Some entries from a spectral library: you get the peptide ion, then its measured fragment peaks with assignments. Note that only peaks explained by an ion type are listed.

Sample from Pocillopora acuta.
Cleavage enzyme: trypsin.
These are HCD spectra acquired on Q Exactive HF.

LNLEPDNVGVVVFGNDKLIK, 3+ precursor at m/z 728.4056
187.144:14 [y3++] / 200.140:21 [a2] / 211.108:18 [b2-NH3] / 228.134:100 [b2] / 327.129:32 [internal PDN]
341.219:21 [b3] / 357.176:12 [internal NLE] / 470.264:8 [b4] / 483.217:11 [internal PDNVG] / 501.375:9 [y4]
582.286:17 [internal PDNVGV] / 664.334:12 [b6-H2O] / 787.470:24 [y7] / 857.485:37 [y16++] / 912.994:8 [y17-H2O++]
913.500:13 [y17-NH3++] / 934.532:44 [y8] / 952.491:9 [b9] / 978.529:10 [y18++] / 1033.607:40 [y9]
1035.557:9 [y19++] / 1132.675:38 [y10] / 1231.719:9 [y11] / 1288.764:46 [y12]
Certainty: 99%